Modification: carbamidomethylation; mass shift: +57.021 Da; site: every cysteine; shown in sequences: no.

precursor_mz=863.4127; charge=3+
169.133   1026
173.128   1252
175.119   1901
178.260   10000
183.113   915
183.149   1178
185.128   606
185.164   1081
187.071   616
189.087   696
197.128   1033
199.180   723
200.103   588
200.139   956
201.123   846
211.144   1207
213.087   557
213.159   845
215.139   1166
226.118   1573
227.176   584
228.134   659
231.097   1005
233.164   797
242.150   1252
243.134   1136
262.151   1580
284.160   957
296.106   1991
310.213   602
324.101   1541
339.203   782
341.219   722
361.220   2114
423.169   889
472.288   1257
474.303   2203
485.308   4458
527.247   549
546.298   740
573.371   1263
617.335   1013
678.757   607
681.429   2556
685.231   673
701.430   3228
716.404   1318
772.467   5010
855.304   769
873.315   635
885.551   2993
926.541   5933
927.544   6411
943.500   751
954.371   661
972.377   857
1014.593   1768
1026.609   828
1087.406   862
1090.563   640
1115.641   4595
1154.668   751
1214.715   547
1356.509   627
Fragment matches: 175.12 is y1 +R | 262.15 is y2 +S | 361.22 is y3 +V | 474.30 is y4 +I | 573.37 is y5 +V | 701.43 is y6 +Q | 772.47 is y7 +A | 885.55 is y8 +L | 1014.59 is y9 +E | 1115.64 is y10 +T | 1214.72 is y11 +V | 324.10 is b2 +CY | 423.17 is b3 +V | 685.23 is b5 +DM(ox) | 873.32 is b7 +ST | 972.38 is b8 +V | 1087.41 is b9 +D | 943.50 is y18-18^2 | 855.30 is b7-18 | 954.37 is b8-18 | 1356.51 is b12-18 | 296.11 is a2 | 341.22 is internal-QVI
Assignment: CYVDM(ox)STVDADTVTELAQVIVSR
Estimated confidence: 99%
Mods: oxidation on M5 | Calculated monoisotopic mass: 2587.2146 Da | Mass error: +0.7 ppm | Matched intensity: 38% | Protein's organism: Homo sapiens | Neutral mass: 2587.216 Da
Likely interfering peptide: TSIEDQDELSSLLQVPLVAGTVNR/3 at m/z 862.12, with 189.09 is b2 | 546.30 is y5 | 617.34 is y6 | 716.40 is y7 | 926.54 is y9

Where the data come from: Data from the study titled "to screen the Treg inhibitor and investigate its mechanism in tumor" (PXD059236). Organism of origin: Homo sapiens. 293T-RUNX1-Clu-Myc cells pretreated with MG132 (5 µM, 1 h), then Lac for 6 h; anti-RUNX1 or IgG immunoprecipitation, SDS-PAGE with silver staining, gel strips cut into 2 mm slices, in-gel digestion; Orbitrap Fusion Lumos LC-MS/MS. The sample: strain: HEK293T expressing RUNX1-Clu-Myc; genotype: overexpression of RUNX1-Clu-Myc; treatment: MG132 then Lanatoside C; dose: MG132 5 µM; time: MG132 1 h, then Lanatoside C 6 h. Peptides were produced with trypsin as the protease. MS instrument: Orbitrap Fusion Lumos | fragmentation: HCD.